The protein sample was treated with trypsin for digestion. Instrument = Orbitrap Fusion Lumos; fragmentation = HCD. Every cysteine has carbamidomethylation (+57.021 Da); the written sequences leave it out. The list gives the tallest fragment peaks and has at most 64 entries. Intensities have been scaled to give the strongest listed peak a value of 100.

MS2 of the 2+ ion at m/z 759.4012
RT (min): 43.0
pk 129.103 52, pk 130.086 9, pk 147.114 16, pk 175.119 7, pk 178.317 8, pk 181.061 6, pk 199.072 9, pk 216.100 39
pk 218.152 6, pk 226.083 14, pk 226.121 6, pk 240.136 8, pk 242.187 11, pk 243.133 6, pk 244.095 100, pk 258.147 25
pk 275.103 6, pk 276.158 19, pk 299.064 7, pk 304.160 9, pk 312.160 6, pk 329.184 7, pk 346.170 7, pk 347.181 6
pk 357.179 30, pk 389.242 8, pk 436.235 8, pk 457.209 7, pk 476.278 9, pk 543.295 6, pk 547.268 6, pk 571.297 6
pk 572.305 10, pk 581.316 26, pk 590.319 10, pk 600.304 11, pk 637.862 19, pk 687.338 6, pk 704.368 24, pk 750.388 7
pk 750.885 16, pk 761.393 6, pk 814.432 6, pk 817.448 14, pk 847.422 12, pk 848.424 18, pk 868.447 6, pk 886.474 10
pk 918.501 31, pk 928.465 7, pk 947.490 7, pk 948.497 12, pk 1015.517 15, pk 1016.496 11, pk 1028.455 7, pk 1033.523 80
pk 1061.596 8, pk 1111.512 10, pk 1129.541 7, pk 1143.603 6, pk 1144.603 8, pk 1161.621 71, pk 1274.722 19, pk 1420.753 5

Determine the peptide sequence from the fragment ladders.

The precursor at m/z 759.4012, charge 2+, has a neutral mass of 1516.788 Da.

y series, C-terminal residue first, counted from water plus a proton (19.018):
y1 147.114: +128.096 = K
y2 276.158: +129.044 = E
y3 389.242: +113.084 = L/I
y4 476.278: +87.036 = S
y5 590.319: +114.041 = N
y6 704.368: +114.049 = N
y7 817.448: +113.080 = L/I
y8 918.501: +101.053 = T
y9 1033.523: +115.022 = D
y10 1161.621: +128.098 = K
Gap from the last y ion to MH+: 356.17 = a gap that this step does not resolve

The b ladder begins at 1.007 (a proton) and is read from the N-terminus:
b2 244.095: +243.088 = a gap that fits D + Q, or E + N, or G + W (order open)
b3 357.179: +113.084 = L/I
b5 600.304: +243.125 = a gap that fits D + K, or R + S (order open)
b7 814.432: +214.128 = a gap that fits L/I + T (order open)

From these steps alone: (243.088 Da)LKDTLNNSLEK. I and L are not distinguished.

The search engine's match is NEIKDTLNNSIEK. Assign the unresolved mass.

243.088 Da is NE, whose residues add up to 243.086.
Total: 1516.773 Da calculated, 1516.788 Da from the precursor.

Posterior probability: 99%
Annotation: 244.095 b2 | 1033.523 y9 | 1161.621 y10 | 129.103 y1-H2O | 216.100 a2 | 918.501 y8 | 357.179 b3 | 581.316 y10++ | 258.147 y2-H2O | 704.368 y6 | 276.158 y2 | 637.862 y11++ | 147.114 y1 | 750.885 p-NH3++ | 1015.517 y9-H2O | 226.083 b2-H2O | 817.448 y7 | 600.304 b5 | 1016.496 y9-NH3 | 242.187 int(IK) | 590.319 y5 | 572.305 y5-H2O | 130.086 y1-NH3 | 476.278 y4 | 1144.603 y10-NH3 | 389.242 y3 | 329.184 a3 | 750.388 p-H2O++ | 1143.603 y10-H2O | 814.432 b7 | 687.338 y6-NH3